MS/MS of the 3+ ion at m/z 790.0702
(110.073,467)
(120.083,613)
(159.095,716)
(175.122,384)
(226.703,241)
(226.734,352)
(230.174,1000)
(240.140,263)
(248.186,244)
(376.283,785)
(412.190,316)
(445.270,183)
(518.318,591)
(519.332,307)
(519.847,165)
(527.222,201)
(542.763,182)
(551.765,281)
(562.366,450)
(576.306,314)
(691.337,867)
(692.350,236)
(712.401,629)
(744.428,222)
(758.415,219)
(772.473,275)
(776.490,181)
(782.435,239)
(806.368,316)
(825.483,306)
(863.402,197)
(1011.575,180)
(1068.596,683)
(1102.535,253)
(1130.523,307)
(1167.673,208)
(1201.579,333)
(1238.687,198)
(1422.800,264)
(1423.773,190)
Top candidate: (tmt)-AGSMDN(-nh3)GDGIAVGWLGHPVFR
Certainty: 0.60
Precursor neutral mass: 2367.189 Da
Annotated peaks:
y1	175.122
y4	518.318
y6	712.401
y7	825.483
y8	1011.575
y9	1068.596
y10	1167.673
y11	1238.687
b3	445.270
b4	576.306
b5	691.337
b10	1130.523
b11	1201.579
y15-NH3 2+	782.435
a10	1102.535
Imm-H	110.073
Imm-F	120.083
Imm-W	159.095
whole tag	230.174
b5 isotope	692.350

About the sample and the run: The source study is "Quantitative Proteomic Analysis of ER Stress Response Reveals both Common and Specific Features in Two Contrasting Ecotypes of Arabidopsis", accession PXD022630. organism=Arabidopsis thaliana. The sample: material: whole seedlings. Protease: trypsin. Instrument: Q Exactive (fragmentation by HCD).